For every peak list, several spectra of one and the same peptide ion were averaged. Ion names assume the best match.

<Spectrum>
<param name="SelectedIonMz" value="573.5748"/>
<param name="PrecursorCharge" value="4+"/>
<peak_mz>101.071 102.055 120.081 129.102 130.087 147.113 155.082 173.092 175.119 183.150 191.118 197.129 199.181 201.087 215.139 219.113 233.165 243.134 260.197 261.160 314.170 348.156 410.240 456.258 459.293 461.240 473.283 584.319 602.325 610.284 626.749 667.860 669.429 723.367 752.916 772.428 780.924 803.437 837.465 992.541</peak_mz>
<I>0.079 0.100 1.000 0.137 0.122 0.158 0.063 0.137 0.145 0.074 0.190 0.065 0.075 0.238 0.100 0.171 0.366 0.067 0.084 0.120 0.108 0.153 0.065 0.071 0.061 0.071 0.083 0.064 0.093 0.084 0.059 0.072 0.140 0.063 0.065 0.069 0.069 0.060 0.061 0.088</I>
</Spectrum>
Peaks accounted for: 410.240: y3 +QLK-(+21.98), 992.541: y9, 261.160: b2 +IF, 461.240: b4 +AE, 233.165: a2, 314.170: AEL internal, 348.156: FAE internal, 101.071: imm Q, 102.055: imm E, 120.081: imm F
Top hit: IFAELLTGLAAAQPGFPLAQLK, carrying a sodium ion in place of a proton (+21.982 Da) at an undetermined site (possible)

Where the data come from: Taxon: Escherichia coli. Precursor fragmentation: HCD.